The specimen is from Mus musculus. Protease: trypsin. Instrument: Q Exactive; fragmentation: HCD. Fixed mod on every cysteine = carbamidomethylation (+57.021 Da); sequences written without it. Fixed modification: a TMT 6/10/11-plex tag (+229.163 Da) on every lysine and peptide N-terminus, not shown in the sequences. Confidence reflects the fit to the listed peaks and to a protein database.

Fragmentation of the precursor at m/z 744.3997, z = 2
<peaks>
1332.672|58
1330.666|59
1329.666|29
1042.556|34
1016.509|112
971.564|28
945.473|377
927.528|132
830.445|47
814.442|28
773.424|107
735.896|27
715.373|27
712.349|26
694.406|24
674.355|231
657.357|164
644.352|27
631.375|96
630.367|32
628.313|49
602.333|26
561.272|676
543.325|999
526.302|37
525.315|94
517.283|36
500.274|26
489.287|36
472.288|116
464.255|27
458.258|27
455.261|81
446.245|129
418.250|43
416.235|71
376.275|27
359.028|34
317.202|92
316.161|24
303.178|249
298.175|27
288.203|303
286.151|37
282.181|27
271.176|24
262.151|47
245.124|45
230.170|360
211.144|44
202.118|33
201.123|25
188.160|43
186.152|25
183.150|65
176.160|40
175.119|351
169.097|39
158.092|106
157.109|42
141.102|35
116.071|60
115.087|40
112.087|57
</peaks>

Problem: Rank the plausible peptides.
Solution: SEDIVGDAPLSR
Confidence in the match: high, 99%

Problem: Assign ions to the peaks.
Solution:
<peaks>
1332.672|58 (?)
1330.666|59 (?)
1329.666|29 (?)
1042.556|34 (y10)
1016.509|112 (b8)
971.564|28 (?)
945.473|377 (b7)
927.528|132 (y9)
830.445|47 (b6)
814.442|28 (y8)
773.424|107 (b5)
735.896|27 (?)
715.373|27 (y7)
712.349|26 (?)
694.406|24 (?)
674.355|231 (b4)
657.357|164 (?)
644.352|27 (?)
631.375|96 (?)
630.367|32 (?)
628.313|49 (?)
602.333|26 (?)
561.272|676 (b3)
543.325|999 (y5)
526.302|37 (y5-NH3)
525.315|94 (y5-H2O)
517.283|36 (?)
500.274|26 (?)
489.287|36 (?)
472.288|116 (y4)
464.255|27 (?)
458.258|27 (?)
455.261|81 (y4-NH3)
446.245|129 (b2)
418.250|43 (a2)
416.235|71 (?)
376.275|27 (?)
359.028|34 (?)
317.202|92 (b1)
316.161|24 (?)
303.178|249 (?)
298.175|27 (internal PLS)
288.203|303 (?)
286.151|37 (?)
282.181|27 (internal APL)
271.176|24 (?)
262.151|47 (y2)
245.124|45 (y2-NH3)
230.170|360 (intact tag)
211.144|44 (internal PL)
202.118|33 (?)
201.123|25 (internal LS)
188.160|43 (?)
186.152|25 (?)
183.150|65 (internal PL-CO)
176.160|40 (?)
175.119|351 (y1)
169.097|39 (internal AP)
158.092|106 (y1-NH3)
157.109|42 (y1-H2O)
141.102|35 (internal AP-CO)
116.071|60 (?)
115.087|40 (?)
112.087|57 (R-NH3 immonium)
</peaks>